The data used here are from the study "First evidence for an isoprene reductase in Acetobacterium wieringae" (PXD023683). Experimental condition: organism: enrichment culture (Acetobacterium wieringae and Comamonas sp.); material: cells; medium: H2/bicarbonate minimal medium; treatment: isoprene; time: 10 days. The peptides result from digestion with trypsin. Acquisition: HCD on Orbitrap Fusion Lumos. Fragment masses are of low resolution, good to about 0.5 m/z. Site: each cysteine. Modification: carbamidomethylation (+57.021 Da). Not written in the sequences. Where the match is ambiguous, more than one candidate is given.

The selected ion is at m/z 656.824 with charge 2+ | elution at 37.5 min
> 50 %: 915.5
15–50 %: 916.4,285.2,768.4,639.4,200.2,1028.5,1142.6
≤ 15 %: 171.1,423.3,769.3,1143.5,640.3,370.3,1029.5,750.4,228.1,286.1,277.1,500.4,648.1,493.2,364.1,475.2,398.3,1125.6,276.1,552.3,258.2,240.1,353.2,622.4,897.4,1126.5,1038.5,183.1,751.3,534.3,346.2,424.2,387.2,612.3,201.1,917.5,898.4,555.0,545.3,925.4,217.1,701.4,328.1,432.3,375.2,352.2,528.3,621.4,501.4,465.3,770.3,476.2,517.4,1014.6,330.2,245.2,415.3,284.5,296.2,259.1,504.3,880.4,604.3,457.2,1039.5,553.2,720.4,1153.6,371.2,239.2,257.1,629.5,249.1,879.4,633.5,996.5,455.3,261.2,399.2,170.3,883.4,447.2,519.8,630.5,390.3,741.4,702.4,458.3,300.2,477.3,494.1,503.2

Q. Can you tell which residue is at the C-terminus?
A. K (lysine).

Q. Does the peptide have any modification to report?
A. None.

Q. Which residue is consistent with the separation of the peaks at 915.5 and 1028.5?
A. The difference is 113.0, which corresponds to leucine or isoleucine (L/I), residue mass 113.1.

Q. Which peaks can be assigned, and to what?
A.
276.1,y2 +EK
423.3,y3 +F
552.3,y4 +E
639.4,y5 +S
768.4,y6 +E
915.5,y7 +F
1028.5,y8 +I
1142.6,y9 +N
171.1,b2 +GL
285.2,b3 +N
398.3,b4 +I
545.3,b5 +F
258.2,y2-H2O
534.3,y4-H2O
622.4,y5-NH3
750.4,y6-H2O
897.4,y7-H2O
1125.6,y9-NH3
370.3,a4
648.1,parent-H2O 2+
399.2,b4 isotope
424.2,y3 isotope
553.2,y4 isotope
640.3,y5 isotope
769.3,y6 isotope
916.4,y7 isotope
1029.5,y8 isotope
1126.5,y9-NH3 isotope
1143.5,y9 isotope

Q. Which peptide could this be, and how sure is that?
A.
#1 GLNIFESEFEK: 0.99

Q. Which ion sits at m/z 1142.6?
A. m/z 1142.6 is y9: the last 9 residues (NIFESEFEK), charge 1+.